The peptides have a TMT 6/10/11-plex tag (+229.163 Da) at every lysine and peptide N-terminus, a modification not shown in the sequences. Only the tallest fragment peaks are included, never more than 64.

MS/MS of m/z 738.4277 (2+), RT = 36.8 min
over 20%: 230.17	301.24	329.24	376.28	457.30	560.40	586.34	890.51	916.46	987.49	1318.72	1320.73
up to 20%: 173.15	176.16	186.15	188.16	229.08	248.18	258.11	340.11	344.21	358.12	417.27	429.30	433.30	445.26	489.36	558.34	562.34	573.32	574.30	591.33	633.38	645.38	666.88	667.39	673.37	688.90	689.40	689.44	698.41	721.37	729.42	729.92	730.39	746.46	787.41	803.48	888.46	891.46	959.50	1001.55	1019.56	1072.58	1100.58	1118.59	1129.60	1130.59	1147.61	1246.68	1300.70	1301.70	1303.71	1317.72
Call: VQESGGEALK [confident]
Molecular formula: C58[13C]8H112N14[15N]2O21
Theoretical neutral mass: 1474.8397 Da
Error: +0.8 ppm
Protein: Lethal (3) 80Fj, isoform A (l(3)80Fj, Q7PLL6)
Location: 1512-1521
Residues the ladder does not order: none
Annotation:
230.17  whole tag
376.28  y(1)
329.24  b(1)
301.24  a(1)
916.46  b(7)
457.30  b(2)
987.49  b(8)
890.51  y(7)
586.34  b(3)
560.40  y(3)
1147.61  y(9)
489.36  y(2)
1100.58  b(9)
803.48  y(6)
1019.56  y(8)
673.37  b(4)
558.34  a(3)
1130.59  y(9)-17
888.46  a(7)
787.41  b(6)
729.92  p-17(2+)
746.46  y(5)
729.42  p-18(2+)
730.39  b(5)
429.30  a(2)
689.44  y(4)
959.50  a(8)
645.38  a(4)
1001.55  y(8)-18
1129.60  y(9)-18
258.11  QE internal
1072.58  a(9)

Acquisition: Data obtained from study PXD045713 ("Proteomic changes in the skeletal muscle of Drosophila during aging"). Source organism: Drosophila melanogaster. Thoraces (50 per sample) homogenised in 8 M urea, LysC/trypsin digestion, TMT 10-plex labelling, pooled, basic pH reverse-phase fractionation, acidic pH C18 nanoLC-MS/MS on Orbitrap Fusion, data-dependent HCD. Conditions of this sample: run type: fraction series; strain: w1118; material: thorax (skeletal muscle), male; mixed conditions: age 1 week and 8 weeks; fraction: 8. The proteins had been digested by trypsin. Acquired on Orbitrap Fusion with HCD.